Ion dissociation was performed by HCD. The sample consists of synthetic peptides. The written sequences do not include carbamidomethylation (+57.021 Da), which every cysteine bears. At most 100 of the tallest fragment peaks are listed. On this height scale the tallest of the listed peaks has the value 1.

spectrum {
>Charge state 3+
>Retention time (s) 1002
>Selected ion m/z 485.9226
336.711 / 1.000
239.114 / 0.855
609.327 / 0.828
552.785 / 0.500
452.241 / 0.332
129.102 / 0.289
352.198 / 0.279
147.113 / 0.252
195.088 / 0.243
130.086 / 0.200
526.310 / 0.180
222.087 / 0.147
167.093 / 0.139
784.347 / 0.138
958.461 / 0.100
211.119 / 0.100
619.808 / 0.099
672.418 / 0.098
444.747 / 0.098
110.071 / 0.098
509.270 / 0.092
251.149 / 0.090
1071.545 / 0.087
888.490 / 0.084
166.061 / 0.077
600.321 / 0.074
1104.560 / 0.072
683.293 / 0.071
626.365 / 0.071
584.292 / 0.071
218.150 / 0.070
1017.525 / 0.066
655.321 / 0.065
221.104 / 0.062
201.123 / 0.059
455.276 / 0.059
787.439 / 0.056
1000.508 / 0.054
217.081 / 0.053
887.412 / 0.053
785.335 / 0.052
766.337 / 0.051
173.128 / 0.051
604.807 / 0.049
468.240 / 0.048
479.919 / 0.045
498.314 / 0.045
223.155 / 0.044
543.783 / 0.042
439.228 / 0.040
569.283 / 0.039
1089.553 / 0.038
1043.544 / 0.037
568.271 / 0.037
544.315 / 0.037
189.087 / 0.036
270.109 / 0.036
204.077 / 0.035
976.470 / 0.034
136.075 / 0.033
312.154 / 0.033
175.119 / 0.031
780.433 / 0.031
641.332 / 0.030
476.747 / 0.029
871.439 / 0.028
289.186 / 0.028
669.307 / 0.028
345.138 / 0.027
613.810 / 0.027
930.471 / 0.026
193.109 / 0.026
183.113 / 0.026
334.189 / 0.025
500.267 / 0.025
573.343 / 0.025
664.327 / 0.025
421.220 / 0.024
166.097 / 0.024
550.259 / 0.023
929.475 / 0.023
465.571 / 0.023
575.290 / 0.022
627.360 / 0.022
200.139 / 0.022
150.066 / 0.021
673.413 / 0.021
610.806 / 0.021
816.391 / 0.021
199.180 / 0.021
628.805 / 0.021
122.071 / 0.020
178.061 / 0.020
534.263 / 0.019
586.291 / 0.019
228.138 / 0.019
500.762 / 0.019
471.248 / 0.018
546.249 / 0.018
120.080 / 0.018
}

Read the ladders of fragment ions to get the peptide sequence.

At charge 3+, a precursor m/z of 485.9226 gives a neutral mass of 1454.746 Da.

y ions: C-terminus first, starting mass water plus a proton (19.018):
y1 147.113: +128.095 = K
y2 218.150: +71.037 = A
y3 289.186: +71.036 = A
y5 573.343: +284.157 = a gap that could be Q + R
y6 672.418: +99.075 = V
y7 787.439: +115.021 = D
y8 888.490: +101.051 = T
y9 1017.525: +129.035 = E
y10 1104.560: +87.035 = S
Spacing between the final y ion and MH+: 351.19 = an unresolved gap

b series read N-terminus first; origin at a proton (1.007):
b2 239.114: +238.107 = a gap that could be H + T
b3 352.198: +113.084 = L/I
b4 439.228: +87.030 = S
b5 568.271: +129.043 = E
b7 784.347: +216.076 = a gap that could be D + T, or E + S

So far the sequence reads [238.107 Da]LSETDV[284.157 Da]AAK, with masses in place of the unread parts. L stands for leucine or isoleucine, which have the same mass.

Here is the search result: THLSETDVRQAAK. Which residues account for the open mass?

238.107: TH, 238.107 by calculation
284.157: RQ, 284.160 by calculation
Calculated mass 1454.748 Da; observed 1454.746 Da.

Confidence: 99%
Peaks accounted for:
- 147.113: y1
- 218.150: y2
- 289.186: y3
- 573.343: y5
- 672.418: y6
- 336.711: y6++
- 787.439: y7
- 888.490: y8
- 444.747: y8++
- 1017.525: y9
- 509.270: y9++
- 1104.560: y10
- 552.785: y10++
- 609.327: y11++
- 452.241: y12+++
- 239.114: b2
- 352.198: b3
- 439.228: b4
- 568.271: b5
- 784.347: b7
- 584.292: b10++
- 619.808: b11++
- 655.321: b12++
- 129.102: y1-H2O
- 130.086: y1-NH3
- 200.139: y2-H2O
- 201.123: y2-NH3
- 1000.508: y9-NH3
- 500.267: y9-H2O++
- 500.762: y9-NH3++
- 543.783: y10-H2O++
- 600.321: y11-H2O++
- 221.104: b2-H2O
- 334.189: b3-H2O
- 421.220: b4-H2O
- 550.259: b5-H2O
- 766.337: b7-H2O
- 575.290: b10-H2O++
- 610.806: b11-H2O++
- 211.119: a2
- 479.919: precursor-H2O+++
- 189.087: int. SE-CO
- 217.081: int. SE
- 223.155: int. HL-CO
- 251.149: int. HL
- 110.071: H immonium